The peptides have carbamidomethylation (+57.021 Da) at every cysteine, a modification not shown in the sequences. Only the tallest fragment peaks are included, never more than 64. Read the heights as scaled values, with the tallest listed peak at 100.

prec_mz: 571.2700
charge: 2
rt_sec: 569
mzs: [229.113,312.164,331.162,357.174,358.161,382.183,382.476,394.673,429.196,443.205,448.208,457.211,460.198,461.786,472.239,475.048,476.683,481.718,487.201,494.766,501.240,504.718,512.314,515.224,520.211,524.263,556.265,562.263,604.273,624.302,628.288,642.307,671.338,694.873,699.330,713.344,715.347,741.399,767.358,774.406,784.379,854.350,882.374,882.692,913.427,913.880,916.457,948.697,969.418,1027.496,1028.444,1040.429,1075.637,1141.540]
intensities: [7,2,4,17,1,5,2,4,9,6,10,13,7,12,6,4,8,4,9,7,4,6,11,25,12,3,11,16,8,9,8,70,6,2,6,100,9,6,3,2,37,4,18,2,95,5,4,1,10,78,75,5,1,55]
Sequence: IDEAAQAMHR, 0.99
Modified residues: none | Formula: C46H76N16O16S | Precursor mass error: -8.0 ppm | Matched intensity: 55% | Bond coverage: 7 of 9 | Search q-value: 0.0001 | Source protein: Tho complex subunit 7 (PDIGIT_LOCUS8439, A0A9W4XKJ8) | Measured neutral mass: 1140.525 Da | Order not shown by the fragments: M8-R10
Assignments: {"b2": 229.113, "y6++": 357.174, "b3": 358.161, "b4": 429.196, "y8-H2O++": 448.208, "y8++": 457.211, "prec-H2O++": 562.263, "b6": 628.288, "y5": 642.307, "b7": 699.330, "y6": 713.344, "y7-NH3": 767.358, "y7": 784.379, "y8": 913.427, "y9": 1028.444}

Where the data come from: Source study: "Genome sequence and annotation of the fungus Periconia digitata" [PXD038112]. Material from Periconia digitata was analysed. The sample: strain: Y3 (CNCM I-4278); material: mycelium. Peptides were produced with trypsin as the protease. Spectra were acquired on timsTOF Pro.